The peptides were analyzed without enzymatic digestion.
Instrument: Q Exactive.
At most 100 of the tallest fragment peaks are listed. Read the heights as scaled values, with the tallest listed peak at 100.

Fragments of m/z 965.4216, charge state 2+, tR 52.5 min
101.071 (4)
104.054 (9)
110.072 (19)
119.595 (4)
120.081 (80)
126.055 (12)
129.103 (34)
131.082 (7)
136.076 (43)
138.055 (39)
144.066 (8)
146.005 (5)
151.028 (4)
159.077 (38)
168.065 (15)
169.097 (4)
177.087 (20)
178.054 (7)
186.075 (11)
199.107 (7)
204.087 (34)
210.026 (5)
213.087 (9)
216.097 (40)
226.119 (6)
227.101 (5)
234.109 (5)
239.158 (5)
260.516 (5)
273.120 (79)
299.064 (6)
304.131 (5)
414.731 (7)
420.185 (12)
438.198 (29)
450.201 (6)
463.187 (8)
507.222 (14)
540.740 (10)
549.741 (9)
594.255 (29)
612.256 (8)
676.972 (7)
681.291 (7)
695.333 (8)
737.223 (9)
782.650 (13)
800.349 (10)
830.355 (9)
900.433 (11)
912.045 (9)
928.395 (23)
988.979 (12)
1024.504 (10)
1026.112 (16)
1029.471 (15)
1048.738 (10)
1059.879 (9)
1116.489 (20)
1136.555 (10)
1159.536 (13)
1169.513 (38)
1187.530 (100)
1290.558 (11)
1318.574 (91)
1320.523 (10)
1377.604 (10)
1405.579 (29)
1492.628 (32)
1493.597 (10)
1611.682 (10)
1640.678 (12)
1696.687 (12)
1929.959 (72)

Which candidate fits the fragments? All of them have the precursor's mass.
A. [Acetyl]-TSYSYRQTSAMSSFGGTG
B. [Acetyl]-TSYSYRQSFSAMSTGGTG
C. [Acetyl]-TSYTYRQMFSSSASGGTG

A

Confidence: confident
Peak annotations: 101.071 [immonium Q], 104.054 [immonium M], 120.081 [immonium F], 136.076 [immonium Y], 144.066 [b1], 159.077 [y2-H2O], 177.087 [y2], 213.087 [b2-H2O], 216.097 [y3-H2O], 234.109 [y3], 273.120 [y4-H2O], 420.185 [y5-H2O], 438.198 [y5], 463.187 [b4-H2O], 507.222 [y6-H2O], 549.741 [b9-H2O++], 594.255 [y7-H2O], 612.256 [y7], 800.349 [b6], 1029.471 [b8], 1116.489 [b9], 1159.536 [a10], 1169.513 [b10-H2O], 1187.530 [b10], 1318.574 [b11], 1377.604 [a12], 1405.579 [b12], 1492.628 [b13]